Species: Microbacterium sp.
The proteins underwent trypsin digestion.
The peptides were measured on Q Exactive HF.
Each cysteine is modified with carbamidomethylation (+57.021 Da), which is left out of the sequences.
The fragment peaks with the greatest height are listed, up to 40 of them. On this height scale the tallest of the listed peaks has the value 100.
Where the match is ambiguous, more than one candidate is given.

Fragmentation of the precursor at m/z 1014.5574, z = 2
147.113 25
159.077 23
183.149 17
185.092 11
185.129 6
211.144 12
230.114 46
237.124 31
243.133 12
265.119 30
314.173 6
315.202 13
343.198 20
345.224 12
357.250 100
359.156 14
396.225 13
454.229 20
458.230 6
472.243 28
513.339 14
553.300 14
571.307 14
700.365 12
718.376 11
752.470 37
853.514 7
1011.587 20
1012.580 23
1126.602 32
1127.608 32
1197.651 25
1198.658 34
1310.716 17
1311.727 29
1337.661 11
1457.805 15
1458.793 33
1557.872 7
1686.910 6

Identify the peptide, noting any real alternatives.
  SAAIEVFLADGTTPAAGVPLK: 0.99

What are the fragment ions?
{"357.250": "y3", "230.114": "b3", "752.470": "y8", "1198.658": "y13 isotope", "1127.608": "y12 isotope", "1126.602": "y12", "472.243": "b5", "147.113": "y1", "1197.651": "y13", "159.077": "b2", "454.229": "b5-H2O", "1011.587": "y11", "343.198": "b4", "183.149": "internal PL-CO", "1310.716": "y14", "1457.805": "y15", "553.300": "b6-H2O", "571.307": "b6", "513.339": "y5", "396.225": "internal PAAGV", "315.202": "a4", "211.144": "internal PL", "700.365": "b7-H2O", "243.133": "internal IE", "718.376": "b7", "853.514": "y9", "314.173": "internal AIE", "185.129": "internal AI"}

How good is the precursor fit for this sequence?
Error +3.1 ppm vs. calculated m/z 1014.5542.

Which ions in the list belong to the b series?
b2, b3, b4, b5, b6 and b7.

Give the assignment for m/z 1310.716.
The peak at m/z 1310.716 comes from y14, that is, the last 14 residues (LADGTTPAAGVPLK), charge 1+.

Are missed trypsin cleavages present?
No missed sites.